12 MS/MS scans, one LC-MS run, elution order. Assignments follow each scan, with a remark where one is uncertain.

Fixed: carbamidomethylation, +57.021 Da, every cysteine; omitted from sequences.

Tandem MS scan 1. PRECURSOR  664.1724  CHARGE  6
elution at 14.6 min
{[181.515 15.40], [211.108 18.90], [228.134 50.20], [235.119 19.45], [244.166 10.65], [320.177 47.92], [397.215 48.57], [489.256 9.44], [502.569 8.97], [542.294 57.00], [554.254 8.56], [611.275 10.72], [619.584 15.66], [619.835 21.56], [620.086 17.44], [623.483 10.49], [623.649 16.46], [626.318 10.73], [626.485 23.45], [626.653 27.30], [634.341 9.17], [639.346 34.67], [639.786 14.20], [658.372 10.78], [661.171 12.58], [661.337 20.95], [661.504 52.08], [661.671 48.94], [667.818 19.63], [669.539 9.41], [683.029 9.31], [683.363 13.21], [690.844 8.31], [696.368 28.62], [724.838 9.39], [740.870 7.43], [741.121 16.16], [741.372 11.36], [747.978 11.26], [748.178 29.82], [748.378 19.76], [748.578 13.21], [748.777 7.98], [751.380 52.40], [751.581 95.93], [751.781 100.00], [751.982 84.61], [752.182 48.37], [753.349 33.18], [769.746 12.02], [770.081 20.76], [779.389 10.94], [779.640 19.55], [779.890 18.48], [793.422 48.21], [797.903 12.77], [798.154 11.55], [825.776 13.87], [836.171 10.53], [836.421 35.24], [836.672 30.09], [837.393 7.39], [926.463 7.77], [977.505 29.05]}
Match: VQPHATM(+15.99)GRPDGANGPAFLHAHEKEPKLPSPGPPSNPK, 90%
Marked peaks: 211.108 (b2-NH3); 228.134 (b2); 244.166 (y2); 320.177 (y6(2+)); 397.215 (y8(2+)); 489.256 (y10(2+)); 502.569 (b15(3+)); 542.294 (y5); 626.318 (y36(6+)); 626.485 (y36(6+) isotope); 626.653 (y36(6+) 2nd isotope); 639.346 (y6); 658.372 (y13(2+)); 661.171 (parent-H2O(6+)); 661.337 (parent-NH3(6+)); 661.504 (parent-NH3(6+) isotope); 661.671 (parent-NH3(6+) 2nd isotope); 667.818 (b13(2+)); 683.029 (y19(3+)); 683.363 (y19(3+) isotope); 696.368 (y7); 724.838 (b14(2+)); 753.349 (b15(2+)); 769.746 (y21(3+)); 770.081 (y21(3+) isotope); 793.422 (y8); 825.776 (y23(3+)); 837.393 (b17(2+)); 977.505 (y10)

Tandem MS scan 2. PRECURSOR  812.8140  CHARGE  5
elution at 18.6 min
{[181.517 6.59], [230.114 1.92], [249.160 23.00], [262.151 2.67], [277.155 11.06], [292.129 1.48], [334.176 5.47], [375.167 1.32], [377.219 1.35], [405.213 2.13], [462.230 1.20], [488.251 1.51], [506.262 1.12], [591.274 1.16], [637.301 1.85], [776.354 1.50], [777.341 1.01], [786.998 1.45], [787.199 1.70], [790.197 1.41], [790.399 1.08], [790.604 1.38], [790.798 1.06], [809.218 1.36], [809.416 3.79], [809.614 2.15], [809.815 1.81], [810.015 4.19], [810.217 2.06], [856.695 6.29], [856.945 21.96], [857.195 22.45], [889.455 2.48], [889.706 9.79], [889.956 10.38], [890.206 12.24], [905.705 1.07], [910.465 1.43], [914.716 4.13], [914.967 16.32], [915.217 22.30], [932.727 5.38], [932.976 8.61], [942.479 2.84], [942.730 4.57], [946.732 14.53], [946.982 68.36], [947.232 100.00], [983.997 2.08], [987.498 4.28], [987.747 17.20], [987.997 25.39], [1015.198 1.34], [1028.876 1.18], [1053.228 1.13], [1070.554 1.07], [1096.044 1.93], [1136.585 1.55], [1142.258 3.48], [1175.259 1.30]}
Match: IYGATMPTAGTGIRPVREPVERPIGSYTALEGQEAESR, 60%
Marked peaks: 249.160 (a2); 262.151 (y2); 277.155 (b2); 334.176 (b3); 377.219 (a4); 405.213 (b4); 462.230 (y4); 488.251 (b5-H2O); 506.262 (b5); 591.274 (y5); 637.301 (b6); 776.354 (y7); 790.197 (y37(5+)); 790.399 (y37(5+) isotope); 790.604 (y37(5+) 2nd isotope); 790.798 (y37(5+) 3rd isotope); 809.218 (parent-H2O(5+)); 809.416 (parent-NH3(5+)); 809.614 (parent-NH3(5+) isotope); 809.815 (parent-NH3(5+) 2nd isotope); 810.015 (parent-NH3(5+) 3rd isotope)

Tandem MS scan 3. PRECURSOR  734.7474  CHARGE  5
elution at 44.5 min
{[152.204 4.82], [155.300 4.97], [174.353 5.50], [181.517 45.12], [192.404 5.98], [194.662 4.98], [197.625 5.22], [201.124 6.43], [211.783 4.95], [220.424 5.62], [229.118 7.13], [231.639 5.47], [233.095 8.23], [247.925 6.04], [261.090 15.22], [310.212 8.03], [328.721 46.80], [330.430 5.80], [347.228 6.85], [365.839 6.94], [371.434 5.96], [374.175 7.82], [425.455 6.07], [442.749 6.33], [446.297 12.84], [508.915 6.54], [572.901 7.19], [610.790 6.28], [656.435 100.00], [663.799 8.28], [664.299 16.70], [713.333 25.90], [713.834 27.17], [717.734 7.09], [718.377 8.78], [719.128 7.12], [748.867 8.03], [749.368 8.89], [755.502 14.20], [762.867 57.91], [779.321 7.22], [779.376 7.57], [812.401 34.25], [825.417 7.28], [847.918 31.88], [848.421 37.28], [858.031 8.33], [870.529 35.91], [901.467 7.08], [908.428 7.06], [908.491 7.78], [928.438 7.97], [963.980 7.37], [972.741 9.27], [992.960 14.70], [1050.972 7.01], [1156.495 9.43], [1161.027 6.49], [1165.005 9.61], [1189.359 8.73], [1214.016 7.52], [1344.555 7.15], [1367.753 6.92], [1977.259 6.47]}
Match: MELPANRDHFDVVVACEDDNDEDLDVPLVSIK, 90%
Marked peaks: 201.124 (int. SI); 229.118 (int. DL); 233.095 (a2); 261.090 (b2); 310.212 (int. VPL); 328.721 (y6(2+)); 347.228 (y3); 374.175 (b3); 446.297 (y4); 508.915 (b13(3+)); 656.435 (y6); 663.799 (b11(2+)); 713.333 (b12(2+)); 713.834 (b12(2+) isotope); 755.502 (y7); 762.867 (b13(2+)); 812.401 (b7); 847.918 (b15(2+)); 848.421 (b15(2+) isotope); 858.031 (b22(3+)); 870.529 (y8); 908.428 (y16(2+))

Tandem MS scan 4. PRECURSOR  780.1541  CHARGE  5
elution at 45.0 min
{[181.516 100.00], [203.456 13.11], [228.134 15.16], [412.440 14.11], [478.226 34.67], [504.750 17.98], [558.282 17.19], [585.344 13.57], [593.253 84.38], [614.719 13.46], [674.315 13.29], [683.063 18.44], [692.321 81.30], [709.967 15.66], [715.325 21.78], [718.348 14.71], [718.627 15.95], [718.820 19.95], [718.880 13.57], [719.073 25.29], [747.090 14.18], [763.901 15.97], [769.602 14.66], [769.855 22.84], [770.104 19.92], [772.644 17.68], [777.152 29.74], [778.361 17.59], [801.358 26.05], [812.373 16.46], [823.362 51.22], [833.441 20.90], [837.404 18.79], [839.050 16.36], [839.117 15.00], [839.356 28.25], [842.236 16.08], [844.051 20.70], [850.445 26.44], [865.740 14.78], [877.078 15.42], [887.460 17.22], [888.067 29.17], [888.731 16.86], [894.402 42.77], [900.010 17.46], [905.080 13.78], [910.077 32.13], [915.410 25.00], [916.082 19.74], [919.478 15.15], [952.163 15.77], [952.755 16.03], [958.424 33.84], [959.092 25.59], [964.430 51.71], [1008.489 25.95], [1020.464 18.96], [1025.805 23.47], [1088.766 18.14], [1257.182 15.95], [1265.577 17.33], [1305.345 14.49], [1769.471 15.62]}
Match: NSHVAVAIDKDLYVM(+15.99)MGDHDGDLM(+15.99)TELAMVDTSDR, 20% / NSHVAVAIDKDLYVM(+15.99)M(+15.99)GDHDGDLMTELAMVDTSDR, 20% / NSHVAVAIDKDLYVMM(+15.99)GDHDGDLM(+15.99)TELAMVDTSDR, 15%
Localization is not certain.
Marked peaks, assuming the first: 478.226 (y4); 558.282 (b15(3+)); 593.253 (y5); 674.315 (y6-H2O); 692.321 (y6); 823.362 (y7); 894.402 (y8)

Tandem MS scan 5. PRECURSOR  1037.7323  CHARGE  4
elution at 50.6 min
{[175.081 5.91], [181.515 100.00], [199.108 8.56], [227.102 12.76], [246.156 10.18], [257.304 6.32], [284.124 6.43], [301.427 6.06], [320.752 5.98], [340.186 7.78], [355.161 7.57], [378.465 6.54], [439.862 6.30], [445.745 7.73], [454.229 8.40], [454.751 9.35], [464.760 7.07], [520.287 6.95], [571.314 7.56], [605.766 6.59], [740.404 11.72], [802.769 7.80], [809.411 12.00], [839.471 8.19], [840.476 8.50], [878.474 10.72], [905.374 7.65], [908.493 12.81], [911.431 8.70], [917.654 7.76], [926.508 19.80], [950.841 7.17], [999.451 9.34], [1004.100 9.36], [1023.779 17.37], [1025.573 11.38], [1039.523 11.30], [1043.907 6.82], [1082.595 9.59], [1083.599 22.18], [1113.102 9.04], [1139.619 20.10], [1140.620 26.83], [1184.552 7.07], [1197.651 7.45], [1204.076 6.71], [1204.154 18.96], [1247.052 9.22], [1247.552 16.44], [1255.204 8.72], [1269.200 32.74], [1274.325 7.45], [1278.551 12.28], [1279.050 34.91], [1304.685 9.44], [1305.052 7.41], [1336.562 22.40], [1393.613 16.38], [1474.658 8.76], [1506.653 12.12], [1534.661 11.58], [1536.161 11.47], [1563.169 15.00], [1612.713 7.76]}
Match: QSRPLSAVSVGGPELDPEDSMFHTDMPQEVFEIM(+15.99)EAR, 55%
Marked peaks: 246.156 (y2); 454.751 (b9-H2O(2+)); 740.404 (b7); 839.471 (b8); 840.476 (b8 isotope); 908.493 (b9-H2O); 911.431 (y7); 926.508 (b9); 1025.573 (b10); 1082.595 (b11); 1139.619 (b12); 1140.620 (b12 isotope)

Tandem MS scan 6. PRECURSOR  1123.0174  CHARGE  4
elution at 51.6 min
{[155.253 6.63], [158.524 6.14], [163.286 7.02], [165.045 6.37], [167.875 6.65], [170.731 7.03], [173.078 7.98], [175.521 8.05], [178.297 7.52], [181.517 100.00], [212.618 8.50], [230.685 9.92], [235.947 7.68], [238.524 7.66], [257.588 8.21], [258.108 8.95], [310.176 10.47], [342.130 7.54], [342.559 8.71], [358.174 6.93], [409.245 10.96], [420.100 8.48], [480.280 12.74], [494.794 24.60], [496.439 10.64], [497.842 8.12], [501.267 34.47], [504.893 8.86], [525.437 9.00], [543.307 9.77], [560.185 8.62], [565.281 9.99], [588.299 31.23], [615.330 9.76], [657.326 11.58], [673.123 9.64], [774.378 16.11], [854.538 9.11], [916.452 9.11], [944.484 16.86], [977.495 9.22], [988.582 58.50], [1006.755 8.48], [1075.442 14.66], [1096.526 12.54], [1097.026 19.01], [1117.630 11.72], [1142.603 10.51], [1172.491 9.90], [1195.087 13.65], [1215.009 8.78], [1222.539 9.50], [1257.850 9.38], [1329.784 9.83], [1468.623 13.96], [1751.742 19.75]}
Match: EIM(+15.99)KEKEPQPPNLDFEMDPEDEEM(+15.99)YFQEPGQLLAVYK, 40% / EIM(+15.99)KEKEPQPPNLDFEM(+15.99)DPEDEEMYFQEPGQLLAVYK, 10% / EIMKEKEPQPPNLDFEM(+15.99)DPEDEEM(+15.99)YFQEPGQLLAVYK, 10%
Localization is not certain.
Marked peaks, assuming the first: 310.176 (y2); 409.245 (y3); 480.280 (y4); 494.794 (y9(2+)); 565.281 (b9(2+)); 916.452 (y15(2+)); 988.582 (y9); 1117.630 (y10)

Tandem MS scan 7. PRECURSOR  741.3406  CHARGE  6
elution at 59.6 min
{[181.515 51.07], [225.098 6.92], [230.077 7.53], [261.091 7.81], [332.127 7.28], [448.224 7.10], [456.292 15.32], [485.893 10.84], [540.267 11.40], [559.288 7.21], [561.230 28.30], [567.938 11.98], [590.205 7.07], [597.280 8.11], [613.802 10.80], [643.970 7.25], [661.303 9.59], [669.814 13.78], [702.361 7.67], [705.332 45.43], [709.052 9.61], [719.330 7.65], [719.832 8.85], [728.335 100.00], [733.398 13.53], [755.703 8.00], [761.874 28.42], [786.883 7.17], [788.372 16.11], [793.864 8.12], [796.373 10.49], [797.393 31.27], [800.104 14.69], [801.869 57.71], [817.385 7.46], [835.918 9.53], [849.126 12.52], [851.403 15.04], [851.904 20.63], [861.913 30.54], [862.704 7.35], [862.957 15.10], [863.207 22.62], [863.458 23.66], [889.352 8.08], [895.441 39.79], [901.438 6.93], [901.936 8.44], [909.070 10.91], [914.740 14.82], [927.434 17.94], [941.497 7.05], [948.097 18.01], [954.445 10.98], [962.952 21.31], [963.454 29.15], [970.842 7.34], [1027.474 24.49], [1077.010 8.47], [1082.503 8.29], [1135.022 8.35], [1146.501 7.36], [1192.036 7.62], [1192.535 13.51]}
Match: SHTGLHYVPSFNDFVSSANDDVEAMEALAQQQHDMDLAPR, 99%
Marked peaks: 225.098 (b2); 230.077 (int. ND); 261.091 (int. ME); 332.127 (int. EAM); 448.224 (b8(2+)); 456.292 (y4); 485.893 (b13(3+)); 540.267 (b10(2+)); 561.230 (int. PSFND); 567.938 (b15(3+)); 613.802 (b11(2+)); 661.303 (y11-NH3(2+)); 669.814 (y11(2+)); 702.361 (y6); 705.332 (y12(2+)); 719.330 (b13-H2O(2+)); 719.832 (b13-H2O(2+) isotope); 728.335 (b13(2+)); 761.874 (y13(2+)); 796.373 (b7); 797.393 (y14(2+)); 801.869 (b14(2+)); 817.385 (y7); 851.403 (b15(2+)); 851.904 (b15(2+) isotope); 861.913 (y15(2+)); 895.441 (b8); 914.740 (y25(3+)); 927.434 (y16(2+)); 954.445 (y8); 962.952 (y17(2+)); 963.454 (y17(2+) isotope); 1027.474 (y18(2+)); 1077.010 (y19(2+)); 1082.503 (y9); 1192.036 (y21(2+)); 1192.535 (y21(2+) isotope)

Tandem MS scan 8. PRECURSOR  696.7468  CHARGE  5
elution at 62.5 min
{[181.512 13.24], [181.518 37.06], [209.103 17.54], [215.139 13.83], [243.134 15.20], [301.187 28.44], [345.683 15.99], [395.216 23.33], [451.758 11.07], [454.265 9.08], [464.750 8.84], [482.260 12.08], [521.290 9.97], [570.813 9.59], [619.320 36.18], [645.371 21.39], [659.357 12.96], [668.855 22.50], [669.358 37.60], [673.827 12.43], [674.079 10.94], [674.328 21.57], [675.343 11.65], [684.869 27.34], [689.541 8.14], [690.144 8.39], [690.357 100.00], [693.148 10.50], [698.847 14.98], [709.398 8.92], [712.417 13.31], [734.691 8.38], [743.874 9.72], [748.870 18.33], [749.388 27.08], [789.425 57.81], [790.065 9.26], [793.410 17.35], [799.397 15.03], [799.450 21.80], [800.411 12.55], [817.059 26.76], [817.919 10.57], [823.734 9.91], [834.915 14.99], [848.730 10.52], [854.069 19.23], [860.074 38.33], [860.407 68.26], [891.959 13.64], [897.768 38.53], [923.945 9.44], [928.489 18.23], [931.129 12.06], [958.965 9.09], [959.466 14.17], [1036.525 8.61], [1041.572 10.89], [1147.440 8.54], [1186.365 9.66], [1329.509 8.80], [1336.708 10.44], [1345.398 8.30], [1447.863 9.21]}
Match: AHPELAAVLEFTHFACTSEDINNLSHALMLK, 90%
Marked peaks: 209.103 (b2); 215.139 (int. EL-CO); 243.134 (int. EL); 345.683 (b7(2+)); 395.216 (b8(2+)); 451.758 (b9(2+)); 482.260 (int. PELAA); 570.813 (y10(2+)); 619.320 (b6); 684.869 (y12(2+)); 690.357 (b7); 693.148 (parent-H2O(5+)); 712.417 (y6); 749.388 (y13(2+)); 789.425 (b8); 799.450 (y7); 817.059 (y21(3+)); 817.919 (b15(2+)); 834.915 (y15-NH3(2+)); 860.074 (y22(3+)); 860.407 (y22(3+) isotope); 897.768 (y23(3+)); 958.965 (y17(2+)); 959.466 (y17(2+) isotope)

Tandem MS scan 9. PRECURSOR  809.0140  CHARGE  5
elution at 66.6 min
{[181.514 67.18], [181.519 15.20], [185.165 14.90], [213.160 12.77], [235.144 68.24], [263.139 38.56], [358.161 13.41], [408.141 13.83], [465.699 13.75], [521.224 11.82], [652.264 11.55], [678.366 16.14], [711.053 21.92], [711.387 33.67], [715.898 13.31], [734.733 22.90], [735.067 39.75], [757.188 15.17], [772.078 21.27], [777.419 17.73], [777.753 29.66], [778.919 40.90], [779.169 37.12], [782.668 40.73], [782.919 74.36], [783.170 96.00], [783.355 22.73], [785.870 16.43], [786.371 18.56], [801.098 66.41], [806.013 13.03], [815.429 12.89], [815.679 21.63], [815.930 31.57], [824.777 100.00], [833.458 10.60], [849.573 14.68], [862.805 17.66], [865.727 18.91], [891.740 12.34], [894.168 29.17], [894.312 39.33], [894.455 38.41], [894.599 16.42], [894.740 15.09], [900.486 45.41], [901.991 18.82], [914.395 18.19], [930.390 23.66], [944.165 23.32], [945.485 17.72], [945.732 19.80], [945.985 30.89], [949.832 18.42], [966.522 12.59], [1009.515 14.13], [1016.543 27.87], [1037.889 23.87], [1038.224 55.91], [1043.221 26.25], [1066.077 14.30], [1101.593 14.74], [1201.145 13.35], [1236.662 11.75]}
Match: YVYDELM(+15.99)PAIMNLAAQAVTQHVHGSGALLQQTGSVRR, 45% / YVYDELMPAIM(+15.99)NLAAQAVTQHVHGSGALLQQTGSVRR, 40%
Localization is not certain.
Marked peaks, assuming the first: 235.144 (a2); 263.139 (b2); 358.161 (int. DEL); 408.141 (int. YDE); 521.224 (int. YDEL); 652.264 (b5-H2O); 711.053 (y20(3+)); 711.387 (y20(3+) isotope); 734.733 (y21(3+)); 735.067 (y21(3+) isotope); 777.419 (y22(3+)); 777.753 (y22(3+) isotope); 783.355 (b6); 801.098 (y23(3+)); 824.777 (y24(3+)); 833.458 (y16(2+)); 900.486 (y26(3+)); 901.991 (y17(2+)); 930.390 (b7); 944.165 (y27(3+)); 1016.543 (y19(2+)); 1037.889 (y30(3+)); 1038.224 (y30(3+) isotope); 1066.077 (y20(2+)); 1101.593 (y21(2+)); 1201.145 (y23(2+)); 1236.662 (y24(2+))

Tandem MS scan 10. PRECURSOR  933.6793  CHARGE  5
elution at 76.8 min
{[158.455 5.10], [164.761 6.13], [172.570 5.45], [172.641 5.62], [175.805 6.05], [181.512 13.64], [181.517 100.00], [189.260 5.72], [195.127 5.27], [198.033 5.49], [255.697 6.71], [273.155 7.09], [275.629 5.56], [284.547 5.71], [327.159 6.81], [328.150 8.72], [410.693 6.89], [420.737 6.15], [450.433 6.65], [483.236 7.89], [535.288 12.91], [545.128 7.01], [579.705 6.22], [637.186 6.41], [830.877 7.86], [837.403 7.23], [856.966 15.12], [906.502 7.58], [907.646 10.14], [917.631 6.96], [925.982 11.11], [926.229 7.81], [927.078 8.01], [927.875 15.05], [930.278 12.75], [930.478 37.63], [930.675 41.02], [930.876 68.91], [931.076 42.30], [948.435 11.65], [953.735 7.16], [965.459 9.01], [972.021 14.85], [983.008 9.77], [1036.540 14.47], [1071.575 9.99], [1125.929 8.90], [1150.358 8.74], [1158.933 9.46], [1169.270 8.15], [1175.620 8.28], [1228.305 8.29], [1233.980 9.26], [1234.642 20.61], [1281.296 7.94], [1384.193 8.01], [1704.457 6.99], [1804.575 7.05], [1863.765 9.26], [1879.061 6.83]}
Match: QCALHNLQPTEYFLMKTIQLYEMVVVRHGLMTVGQPFSGK, 60%
Marked peaks: 273.155 (y3-H2O); 410.693 (b7-NH3(2+)); 483.236 (b8(2+)); 535.288 (y5); 837.403 (b7); 856.966 (y16(2+)); 906.502 (y17(2+)); 930.278 (parent-NH3(5+)); 930.478 (parent-NH3(5+) isotope); 930.675 (parent-NH3(5+) 2nd isotope); 930.876 (parent-NH3(5+) 3rd isotope); 948.435 (b8-NH3); 965.459 (b8); 972.021 (y18(2+)); 1036.540 (y19(2+)); 1233.980 (y32(3+))

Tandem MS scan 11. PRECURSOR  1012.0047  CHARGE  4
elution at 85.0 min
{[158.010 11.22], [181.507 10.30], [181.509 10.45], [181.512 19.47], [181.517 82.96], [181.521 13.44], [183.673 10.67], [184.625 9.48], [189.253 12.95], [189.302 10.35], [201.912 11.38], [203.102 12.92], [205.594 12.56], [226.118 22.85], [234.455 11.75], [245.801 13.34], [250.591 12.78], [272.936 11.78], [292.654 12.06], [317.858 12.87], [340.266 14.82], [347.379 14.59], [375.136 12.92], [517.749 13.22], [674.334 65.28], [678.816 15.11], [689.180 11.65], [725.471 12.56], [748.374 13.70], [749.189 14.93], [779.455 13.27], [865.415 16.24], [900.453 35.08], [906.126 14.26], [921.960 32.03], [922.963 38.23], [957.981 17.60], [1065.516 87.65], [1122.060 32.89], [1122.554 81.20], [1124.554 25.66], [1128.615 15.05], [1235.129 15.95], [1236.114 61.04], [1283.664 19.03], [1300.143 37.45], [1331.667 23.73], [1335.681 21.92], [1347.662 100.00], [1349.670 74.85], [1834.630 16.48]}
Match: TEGAAGGAGTRREDVVMAIATDLLDQVPQPFNLEEVM(+15.99)K, 60%
Marked peaks: 203.102 (a2); 226.118 (int. PQ); 674.334 (y11(2+)); 748.374 (b23(3+)); 865.415 (b18(2+)); 921.960 (b19(2+)); 1065.516 (b22(2+)); 1122.060 (b23(2+)); 1122.554 (y9); 1236.114 (b25(2+)); 1283.664 (y11-CH4SO); 1300.143 (b26(2+)); 1347.662 (y11); 1349.670 (b27(2+))

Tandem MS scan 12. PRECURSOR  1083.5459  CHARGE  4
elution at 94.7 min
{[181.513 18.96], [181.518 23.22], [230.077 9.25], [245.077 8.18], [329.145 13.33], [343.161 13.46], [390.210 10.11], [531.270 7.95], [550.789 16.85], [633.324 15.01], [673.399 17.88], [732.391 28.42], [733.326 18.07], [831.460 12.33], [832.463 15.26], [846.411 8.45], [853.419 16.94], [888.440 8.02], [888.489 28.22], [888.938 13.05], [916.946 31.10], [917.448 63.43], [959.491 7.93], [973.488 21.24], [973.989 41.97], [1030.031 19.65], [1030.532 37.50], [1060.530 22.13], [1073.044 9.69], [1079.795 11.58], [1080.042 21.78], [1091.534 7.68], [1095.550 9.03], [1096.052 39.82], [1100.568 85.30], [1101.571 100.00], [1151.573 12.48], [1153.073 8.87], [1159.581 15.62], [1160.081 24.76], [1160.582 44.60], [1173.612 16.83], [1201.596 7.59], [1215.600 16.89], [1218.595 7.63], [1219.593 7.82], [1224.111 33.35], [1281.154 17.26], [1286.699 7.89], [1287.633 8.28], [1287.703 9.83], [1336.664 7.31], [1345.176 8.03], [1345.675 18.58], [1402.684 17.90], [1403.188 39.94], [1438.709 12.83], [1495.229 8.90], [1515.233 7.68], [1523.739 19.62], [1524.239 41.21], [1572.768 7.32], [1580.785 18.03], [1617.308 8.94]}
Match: FKDEIVVNDILGNADELQQMLLGAFRDADPDNTGLLSQR, 90%
Marked peaks: 329.145 (int. VND); 343.161 (int. NDI); 390.210 (y3); 550.789 (y10(2+)); 633.324 (b5); 673.399 (y6); 732.391 (b6); 831.460 (b7); 888.440 (y16(2+)); 888.489 (y8); 888.938 (y16(2+) isotope); 916.946 (y17(2+)); 917.448 (y17(2+) isotope); 973.488 (y18(2+)); 973.989 (y18(2+) isotope); 1030.031 (y19(2+)); 1030.532 (y19(2+) isotope); 1060.530 (b9); 1095.550 (y20(2+)); 1100.568 (y10); 1101.571 (y10 isotope); 1159.581 (y21(2+)); 1160.081 (y21(2+) isotope); 1160.582 (y21(2+) 2nd isotope); 1173.612 (b10); 1215.600 (y11); 1286.699 (b11); 1287.703 (b11 isotope)

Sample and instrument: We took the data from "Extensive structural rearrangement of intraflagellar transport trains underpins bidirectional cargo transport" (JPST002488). This sample is of Chlamydomonas reinhardtii origin. Conditions of this sample: strain: CC-4422 (dhc1b-3, mt+); genotype: dhc1b-3 temperature-sensitive dynein-2 heavy chain mutant; material: cilia; treatment: 34 °C for 10 hours, in situ DSSO cross-linking; medium: Tris-acetate-phosphate (TAP); extract: DSSO cross-linked peptides, size exclusion chromatography fraction; fraction: SEC B2. Digest: trypsin. Recorded on Orbitrap Eclipse.